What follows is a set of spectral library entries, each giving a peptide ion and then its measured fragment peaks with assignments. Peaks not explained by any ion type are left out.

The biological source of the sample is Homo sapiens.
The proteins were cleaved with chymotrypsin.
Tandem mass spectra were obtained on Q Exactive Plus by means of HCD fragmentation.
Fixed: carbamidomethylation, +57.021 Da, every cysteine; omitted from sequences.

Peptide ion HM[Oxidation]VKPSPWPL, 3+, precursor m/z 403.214
229.15 : 100 <y2>
110.07 : 67 <immonium H>
490.24 : 31 <b8 2+>
159.09 : 28 <immonium W>
285.10 : 18 <b2>
221.10 : 16 <b2-CH4SO>
481.24 : 16 <b8-H2O 2+>
397.21 : 14 <b7 2+>
348.68 : 14 <b6 2+>
104.05 : 13 <immonium M>
305.16 : 10 <b5 2+>
132.10 : 9 <y1>
388.20 : 9 <b7-H2O 2+>
678.34 : 8 <b6-H2O>
384.17 : 8 <b3>
632.35 : 7 <b6-CH4SO>
696.34 : 7 <b6>
512.26 : 7 <b4>
320.17 : 6 <b3-CH4SO>
339.67 : 6 <b6-H2O 2+>
Assignment confidence: 99%

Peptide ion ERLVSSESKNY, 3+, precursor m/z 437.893
136.08 : 100 <immonium Y>
399.24 : 47 <b3>
498.30 : 45 <b4>
511.25 : 36 <y4>
102.06 : 33 <a1>
182.08 : 32 <y1>
567.32 : 29 <b5-H2O>
286.15 : 25 <b2>
585.34 : 24 <b5>
654.36 : 22 <b6-H2O>
470.31 : 21 <a4>
672.37 : 14 <b6>
296.12 : 14 <y2>
381.23 : 12 <b3-H2O>
640.29 : 12 <y5>
269.12 : 12 <b2-NH3>
727.32 : 12 <y6>
284.17 : 12 <b5-H2O 2+>
330.18 : 10 <int SKN>
508.76 : 10 <b9 2+>
622.28 : 9 <y5-H2O>
424.22 : 9 <y3>
371.24 : 8 <a3>
Assignment confidence: 90%

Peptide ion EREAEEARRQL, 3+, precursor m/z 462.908
322.20 : 100 <y5 2+>
456.90 : 59 <precursor-H2O 3+>
419.89 : 40 <y10 3+>
744.31 : 36 <b6>
615.27 : 27 <b5>
551.29 : 23 <y9 2+>
386.73 : 22 <y6 2+>
486.76 : 14 <y8 2+>
486.23 : 12 <b4>
716.32 : 10 <a6>
542.28 : 10 <y9-H2O 2+>
564.28 : 9 <b9 2+>
626.37 : 9 <y5-NH3>
468.22 : 8 <b4-H2O>
269.12 : 6 <b2-NH3>
587.27 : 6 <a5>
555.76 : 5 <b9-NH3 2+>
415.19 : 5 <b3>
726.31 : 4 <b6-H2O>
243.14 : 4 <y2-NH3>
416.26 : 4 <y3>
597.26 : 4 <b5-H2O>
286.15 : 4 <b2>
Assignment confidence: 99%